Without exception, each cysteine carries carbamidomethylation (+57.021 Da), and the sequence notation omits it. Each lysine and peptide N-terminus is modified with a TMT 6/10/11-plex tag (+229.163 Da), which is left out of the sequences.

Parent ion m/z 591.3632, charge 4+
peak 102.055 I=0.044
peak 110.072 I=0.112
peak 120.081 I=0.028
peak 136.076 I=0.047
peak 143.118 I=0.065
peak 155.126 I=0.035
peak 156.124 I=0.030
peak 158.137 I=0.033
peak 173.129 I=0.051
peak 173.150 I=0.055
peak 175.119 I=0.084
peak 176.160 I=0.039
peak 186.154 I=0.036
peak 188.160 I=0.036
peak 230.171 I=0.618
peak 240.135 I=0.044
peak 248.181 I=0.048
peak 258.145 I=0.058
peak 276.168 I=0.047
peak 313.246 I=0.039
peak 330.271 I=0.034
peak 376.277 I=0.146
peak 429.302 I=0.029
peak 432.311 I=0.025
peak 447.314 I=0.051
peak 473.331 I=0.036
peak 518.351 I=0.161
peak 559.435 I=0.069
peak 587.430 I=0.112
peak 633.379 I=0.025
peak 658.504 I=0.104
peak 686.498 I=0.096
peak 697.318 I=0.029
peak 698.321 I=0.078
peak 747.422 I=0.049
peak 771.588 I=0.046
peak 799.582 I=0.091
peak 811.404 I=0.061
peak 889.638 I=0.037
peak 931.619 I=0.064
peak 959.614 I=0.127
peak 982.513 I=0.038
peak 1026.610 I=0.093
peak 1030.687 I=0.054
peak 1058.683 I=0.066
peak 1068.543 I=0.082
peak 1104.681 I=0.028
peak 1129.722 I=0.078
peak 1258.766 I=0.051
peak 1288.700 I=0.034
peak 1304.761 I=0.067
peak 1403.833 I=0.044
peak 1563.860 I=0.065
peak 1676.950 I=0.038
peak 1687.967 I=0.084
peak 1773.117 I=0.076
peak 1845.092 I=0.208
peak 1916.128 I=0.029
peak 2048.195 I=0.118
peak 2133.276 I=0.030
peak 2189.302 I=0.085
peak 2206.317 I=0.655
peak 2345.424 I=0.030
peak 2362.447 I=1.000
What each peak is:
- y1 +K, 376.277
- y2 +A, 447.314
- y3 +A, 518.351
- y4 +D, 633.379
- y5 +N, 747.422
- y6 +K, 1104.681
- y8 +AE, 1304.761
- y9 +V, 1403.833
- y10 +C, 1563.860
- y11 +L, 1676.950
- b1 +K, 587.430
- b2 +V, 686.498
- b3 +L, 799.582
- b4 +C, 959.614
- b5 +V, 1058.683
- b6 +A, 1129.722
- b7 +E, 1258.766
- b10 +KND, 1845.092
- b11 +A, 1916.128
- y2-H2O, 429.302
- a1, 559.435
- a2, 658.504
- a3, 771.588
- a4, 931.619
- a5, 1030.687
- prec, 2362.447
- immonium E, 102.055
- whole tag, 230.171
Assignment: KVLCVAEKNDAAK
Match confidence: very strong
PTMs: only the fixed ones; Formula: C93[13C]16H188N22[15N]4O28S; Precursor error: +0.5 ppm; Matched intensity: 59%; Backbone bonds with an ion: 12 of 12; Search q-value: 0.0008; From protein: DNA topoisomerase 3-alpha (TOP3A, Q13472); Position in protein: 35-47; Species: Homo sapiens; Precursor neutral mass: 2361.424 Da; Order taken from the database: none

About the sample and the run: Biological source: Homo sapiens. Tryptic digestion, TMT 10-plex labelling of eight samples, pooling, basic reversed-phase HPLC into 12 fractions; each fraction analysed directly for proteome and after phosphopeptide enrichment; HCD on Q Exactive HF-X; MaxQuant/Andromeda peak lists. Conditions of this sample: strain: iPSC line with NKX2-1 GFP and SFTPC tdTomato reporters; material: iPSC-derived alveolar epithelial type 2 cells; genotype: doxycycline-inducible KRAS G12D in AAVS1; extract: whole proteome; tmt mix: doxycycline vs vehicle. The digest was prepared with trypsin. What were the spectra measured on? Q Exactive HF-X. Multiply charged fragments may be listed at their singly charged m/z, since the data were charge-deconvoluted.